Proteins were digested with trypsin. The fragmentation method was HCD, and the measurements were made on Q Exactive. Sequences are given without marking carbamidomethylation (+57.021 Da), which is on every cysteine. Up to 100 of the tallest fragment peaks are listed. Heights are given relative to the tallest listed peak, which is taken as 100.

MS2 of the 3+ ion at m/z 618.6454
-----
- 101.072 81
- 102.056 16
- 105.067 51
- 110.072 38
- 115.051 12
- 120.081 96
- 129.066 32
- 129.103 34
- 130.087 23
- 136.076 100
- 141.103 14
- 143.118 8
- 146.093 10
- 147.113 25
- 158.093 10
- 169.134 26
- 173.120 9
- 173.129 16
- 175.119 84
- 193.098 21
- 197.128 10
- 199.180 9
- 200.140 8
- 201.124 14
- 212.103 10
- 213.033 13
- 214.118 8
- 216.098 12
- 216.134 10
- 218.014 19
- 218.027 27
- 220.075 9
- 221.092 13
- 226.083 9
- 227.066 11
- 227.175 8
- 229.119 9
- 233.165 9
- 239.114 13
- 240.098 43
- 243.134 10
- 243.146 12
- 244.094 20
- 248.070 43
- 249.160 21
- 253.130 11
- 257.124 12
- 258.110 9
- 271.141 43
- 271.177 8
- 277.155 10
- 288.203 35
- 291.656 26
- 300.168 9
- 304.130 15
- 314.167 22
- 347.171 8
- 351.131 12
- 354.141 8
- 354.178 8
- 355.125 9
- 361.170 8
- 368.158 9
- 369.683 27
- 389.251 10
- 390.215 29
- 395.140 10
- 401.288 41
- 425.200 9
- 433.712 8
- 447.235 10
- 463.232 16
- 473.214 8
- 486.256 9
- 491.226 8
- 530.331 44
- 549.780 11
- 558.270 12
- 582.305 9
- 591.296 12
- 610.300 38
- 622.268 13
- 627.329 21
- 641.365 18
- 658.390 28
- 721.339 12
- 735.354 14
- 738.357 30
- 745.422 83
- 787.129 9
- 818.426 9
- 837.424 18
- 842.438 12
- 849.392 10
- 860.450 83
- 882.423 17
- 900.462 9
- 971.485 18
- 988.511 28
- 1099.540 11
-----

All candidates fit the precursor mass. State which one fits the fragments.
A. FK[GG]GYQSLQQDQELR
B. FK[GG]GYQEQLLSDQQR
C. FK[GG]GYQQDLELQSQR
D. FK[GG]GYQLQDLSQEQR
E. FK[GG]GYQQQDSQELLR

E; FK[GG]GYQQQDSQELLR.

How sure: almost certain
Identified fragments: y1 175.119; y2 288.203; y3 401.288; y4 530.331; y5 658.390; y6 745.422; y7 860.450; y8 988.511; b2 390.215; b3 447.235; b4 610.300; b5 738.357; b5 2+ 369.683; b6 2+ 433.712; y1-NH3 158.093; y2-NH3 271.177; y5-NH3 641.365; y7-H2O 842.438; y8-NH3 971.485; y9-NH3 1099.540; y9-H2O 2+ 549.780; b5-NH3 721.339; b5-NH3 2+ 361.170; b6-NH3 849.392; b6-NH3 2+ 425.200; a4 582.305; internal GY-CO 193.098; internal LL-CO 199.180; internal SQ 216.098; internal GY 221.092; internal LL 227.175; internal QE-H2O 240.098; internal EL 243.134; internal QD 244.094; internal QQ 257.124; internal QE 258.110; internal K[GG]G 300.168; internal K[GG]GY 463.232; imm(Q) 101.072; imm(E) 102.056; imm(F) 120.081; imm(Y) 136.076